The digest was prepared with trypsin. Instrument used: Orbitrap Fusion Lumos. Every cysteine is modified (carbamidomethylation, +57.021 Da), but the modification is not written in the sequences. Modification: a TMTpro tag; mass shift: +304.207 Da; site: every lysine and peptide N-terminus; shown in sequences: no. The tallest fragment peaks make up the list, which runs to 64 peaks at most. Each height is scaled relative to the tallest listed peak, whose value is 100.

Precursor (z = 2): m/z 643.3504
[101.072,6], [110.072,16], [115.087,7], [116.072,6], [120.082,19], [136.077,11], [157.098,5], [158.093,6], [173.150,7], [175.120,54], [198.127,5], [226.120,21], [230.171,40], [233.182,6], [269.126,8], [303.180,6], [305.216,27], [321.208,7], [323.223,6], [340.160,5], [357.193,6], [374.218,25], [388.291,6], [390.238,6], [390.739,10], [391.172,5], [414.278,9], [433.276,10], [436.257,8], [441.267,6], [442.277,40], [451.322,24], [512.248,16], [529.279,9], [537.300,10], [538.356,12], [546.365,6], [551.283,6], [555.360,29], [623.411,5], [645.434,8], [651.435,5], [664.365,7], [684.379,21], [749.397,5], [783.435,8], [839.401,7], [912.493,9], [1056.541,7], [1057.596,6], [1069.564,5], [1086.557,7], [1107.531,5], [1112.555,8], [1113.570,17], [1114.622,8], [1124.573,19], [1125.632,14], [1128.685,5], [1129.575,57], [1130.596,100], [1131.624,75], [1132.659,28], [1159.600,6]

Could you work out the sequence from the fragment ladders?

Precursor at m/z 643.3504 and 2+, hence neutral mass 1284.686 Da.

Reading the y ions from the C-terminus, with water plus a proton (19.018) as the start:
y1 175.120: +156.102 = R
y2 303.180: +128.060 = Q
y3 374.218: +71.038 = A
y? 749.397: +375.179 = a stretch that the mass alone does not identify
Gap from the last y ion to MH+: 536.30 = a gap, perhaps M + T, after taking off the terminal +304.21

b-ion series, N-terminus onward, starting at 1.007 (a proton):
b1 436.257: +435.250 = M with the terminal +304.21
b2 537.300: +101.043 = T
b3 684.379: +147.079 = F
b4 783.435: +99.056 = V
b5 912.493: +129.058 = E
How far from the last b ion to MH+ minus water? 355.19 = a stretch that the mass alone does not identify

Calculated mass 1284.682 Da; matched peptide MTFVEAQR.

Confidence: confident
Peak annotations: 101.072 = imm(Q); 120.082 = imm(F); 158.093 = y1-NH3; 175.120 = y1; 303.180 = y2; 305.216 = intact tag; 357.193 = y3-NH3; 374.218 = y3; 436.257 = b1; 537.300 = b2; 684.379 = b3; 749.397 = y6; 783.435 = b4; 912.493 = b5